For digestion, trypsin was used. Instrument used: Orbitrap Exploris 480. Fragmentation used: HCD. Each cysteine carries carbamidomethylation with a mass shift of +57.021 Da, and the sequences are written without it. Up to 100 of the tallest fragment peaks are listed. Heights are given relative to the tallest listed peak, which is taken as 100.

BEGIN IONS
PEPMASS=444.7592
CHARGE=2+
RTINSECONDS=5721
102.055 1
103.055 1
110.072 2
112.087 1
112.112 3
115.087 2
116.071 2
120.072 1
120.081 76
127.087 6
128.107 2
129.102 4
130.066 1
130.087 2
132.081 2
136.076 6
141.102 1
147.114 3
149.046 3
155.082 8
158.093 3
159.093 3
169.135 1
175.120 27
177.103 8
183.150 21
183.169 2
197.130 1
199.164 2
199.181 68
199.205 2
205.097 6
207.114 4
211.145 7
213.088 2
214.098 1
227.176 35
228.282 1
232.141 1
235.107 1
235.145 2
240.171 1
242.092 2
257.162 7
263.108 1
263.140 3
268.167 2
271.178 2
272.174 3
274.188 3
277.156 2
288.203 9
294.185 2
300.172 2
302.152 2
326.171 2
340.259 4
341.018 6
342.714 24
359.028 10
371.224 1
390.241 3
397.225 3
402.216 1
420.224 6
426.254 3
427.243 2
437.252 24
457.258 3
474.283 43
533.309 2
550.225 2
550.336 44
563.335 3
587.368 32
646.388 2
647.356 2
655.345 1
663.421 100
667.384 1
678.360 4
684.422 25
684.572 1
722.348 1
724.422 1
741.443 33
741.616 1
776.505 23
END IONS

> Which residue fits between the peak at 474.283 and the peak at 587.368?
Difference 113.085, in line with leucine or isoleucine (L/I) (residue mass 113.084).

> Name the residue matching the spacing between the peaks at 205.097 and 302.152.
The gap equals 97.055 and corresponds to proline (P), which has a residue mass of 97.053.

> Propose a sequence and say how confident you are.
{"FGPLWLR": "secure, 99%"}

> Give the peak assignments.
immonium F: 120.08
y3: 474.28
y6: 741.44
y4: 587.37
y1: 175.12
y5: 684.42
y5²⁺: 342.71
y2: 288.20
a2: 177.10
b2: 205.10
immonium W: 159.09
y3-NH3: 457.26
b4-H2O: 397.23
y1-NH3: 158.09
y2-NH3: 271.18
y4²⁺: 294.19
int GPL: 268.17
b3: 302.15
immonium R-NH3: 112.09
y6-NH3: 724.42
y6²⁺: 371.22